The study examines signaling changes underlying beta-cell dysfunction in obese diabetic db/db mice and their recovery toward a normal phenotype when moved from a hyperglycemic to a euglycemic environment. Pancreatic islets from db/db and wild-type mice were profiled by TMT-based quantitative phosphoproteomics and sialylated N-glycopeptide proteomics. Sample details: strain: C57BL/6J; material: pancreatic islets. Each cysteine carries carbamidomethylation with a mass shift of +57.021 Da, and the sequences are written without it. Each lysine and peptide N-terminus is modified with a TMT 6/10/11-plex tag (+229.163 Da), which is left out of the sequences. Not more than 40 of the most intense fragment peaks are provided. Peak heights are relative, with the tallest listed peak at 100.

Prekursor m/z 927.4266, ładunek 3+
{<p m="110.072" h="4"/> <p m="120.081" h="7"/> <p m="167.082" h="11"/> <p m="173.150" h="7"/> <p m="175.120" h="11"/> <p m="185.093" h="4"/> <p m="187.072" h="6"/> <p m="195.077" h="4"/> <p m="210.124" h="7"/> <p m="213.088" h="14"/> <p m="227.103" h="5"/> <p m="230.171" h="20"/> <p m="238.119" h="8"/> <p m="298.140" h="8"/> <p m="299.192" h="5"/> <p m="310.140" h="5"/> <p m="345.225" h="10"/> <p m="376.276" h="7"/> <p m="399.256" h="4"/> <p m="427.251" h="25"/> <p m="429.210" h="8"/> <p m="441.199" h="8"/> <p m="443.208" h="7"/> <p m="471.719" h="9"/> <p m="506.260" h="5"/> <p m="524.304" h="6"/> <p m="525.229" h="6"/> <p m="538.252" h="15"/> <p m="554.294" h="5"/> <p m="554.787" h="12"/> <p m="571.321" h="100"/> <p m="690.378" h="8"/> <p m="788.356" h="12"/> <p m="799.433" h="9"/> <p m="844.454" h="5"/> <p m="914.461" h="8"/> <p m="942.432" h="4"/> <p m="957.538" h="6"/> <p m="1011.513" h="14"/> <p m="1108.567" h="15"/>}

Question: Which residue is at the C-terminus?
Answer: R = arginine.

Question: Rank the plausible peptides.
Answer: S[Phospho]QPPS[Phospho]PGLIAS[Phospho]PAPPDLDPEAVR (very high)

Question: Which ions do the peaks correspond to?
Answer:
* 175.12 = y1
* 185.09 = int PD-CO
* 213.09 = int PD
* 227.10 = int PE
* 230.17 = whole tag
* 298.14 = int PEA
* 310.14 = int PPD
* 345.23 = y3
* 427.25 = b2-H3PO4
* 441.20 = int PDLD
* 506.26 = y9++
* 524.30 = b3-H3PO4
* 525.23 = b2
* 538.25 = int PPDLD
* 554.29 = y5-NH3
* 554.79 = y10++
* 571.32 = y5
* 788.36 = b5-H3PO4
* 799.43 = y7
* 914.46 = y8
* 942.43 = b7-H3PO4
* 1011.51 = y9
* 1108.57 = y10

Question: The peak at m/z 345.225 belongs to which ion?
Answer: m/z 345.225 represents y3, namely the last 3 residues (AVR), charge 1+.

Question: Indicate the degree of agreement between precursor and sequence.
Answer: The error is +3.8 ppm, given a calculated m/z of 927.4231.